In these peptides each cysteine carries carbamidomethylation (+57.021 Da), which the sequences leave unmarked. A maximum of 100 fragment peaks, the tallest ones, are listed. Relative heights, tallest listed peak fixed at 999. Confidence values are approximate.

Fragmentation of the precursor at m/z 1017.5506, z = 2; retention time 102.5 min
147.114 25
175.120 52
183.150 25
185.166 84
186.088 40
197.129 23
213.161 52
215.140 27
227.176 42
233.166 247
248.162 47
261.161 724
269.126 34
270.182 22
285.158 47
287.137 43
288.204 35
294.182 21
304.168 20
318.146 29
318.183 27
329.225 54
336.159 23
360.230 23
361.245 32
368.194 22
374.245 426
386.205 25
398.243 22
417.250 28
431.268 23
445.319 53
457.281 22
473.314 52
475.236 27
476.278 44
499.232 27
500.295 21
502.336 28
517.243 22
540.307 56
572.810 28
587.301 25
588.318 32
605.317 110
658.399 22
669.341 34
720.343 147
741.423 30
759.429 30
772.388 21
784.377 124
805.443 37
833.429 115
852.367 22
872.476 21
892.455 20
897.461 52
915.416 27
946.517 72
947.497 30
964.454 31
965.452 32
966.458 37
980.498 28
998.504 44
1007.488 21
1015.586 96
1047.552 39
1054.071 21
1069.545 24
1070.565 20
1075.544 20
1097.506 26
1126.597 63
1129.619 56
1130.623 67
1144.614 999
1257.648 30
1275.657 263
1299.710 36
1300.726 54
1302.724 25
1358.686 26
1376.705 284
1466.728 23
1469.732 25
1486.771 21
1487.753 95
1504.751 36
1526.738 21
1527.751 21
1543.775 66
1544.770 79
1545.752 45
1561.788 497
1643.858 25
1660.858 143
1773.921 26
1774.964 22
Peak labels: y_1 147.11, y_2 248.16, y_3 361.25, y_4 476.28, y_5 605.32, y_6 720.34, y_7 833.43, y_8 946.52, y_9 1047.55, y_10 1144.61, y_10(2+) 572.81, y_11 1275.66, y_12 1376.71, y_13 1504.75, y_14 1561.79, y_15 1660.86, y_16 1773.92, b_2 261.16, b_3 374.25, b_4 473.31, b_6 658.40, y_5-H2O 587.30, y_10-H2O 1126.60, y_11-H2O 1257.65, y_12-H2O 1358.69, y_13-H2O 1486.77, y_13-NH3 1487.75, y_14-H2O 1543.78, y_14-NH3 1544.77, y_14-H2O(2+) 772.39, b_7-H2O 741.42, b_8-H2O 872.48, b_10-H2O 1070.57, a_2 233.17, a_4 445.32, internal LV-CO 185.17, internal GQ 186.09, internal TL-H2O 197.13, internal LV 213.16, internal TL 215.14, internal LL 227.18, internal GQT-H2O 269.13, internal LVG 270.18, internal VGQ 285.16, internal GQT 287.14, internal VGQT 386.21, internal LVGQ 398.24, internal PTLLD 540.31
Potential peptides:
* FLLVGQTMPTLLDEDLTK - near certain, 99%
Modified residues: none; Molecular formula: C92H152N20O29S; Theoretical neutral mass: 2033.0755 Da; Precursor mass error: +5.5 ppm; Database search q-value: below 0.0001; Protein's organism: Homo sapiens; Measured neutral mass: 2033.087 Da

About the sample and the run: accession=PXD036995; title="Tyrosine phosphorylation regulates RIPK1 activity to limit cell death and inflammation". Sample from Homo sapiens. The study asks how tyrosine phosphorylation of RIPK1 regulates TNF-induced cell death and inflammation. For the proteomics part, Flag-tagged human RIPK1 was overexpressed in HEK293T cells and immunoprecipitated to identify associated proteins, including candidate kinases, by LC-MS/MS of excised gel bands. Sample conditions: strain: HEK293T; material: cells; genotype: overexpression of Flag-tagged human RIPK1; treatment: anti-Flag pull-down of Flag-RIPK1; extract: anti-Flag immunoprecipitate, in-gel tryptic digest. For digestion, trypsin was used. The measurements used Orbitrap Fusion as the mass spectrometer and HCD for fragmentation.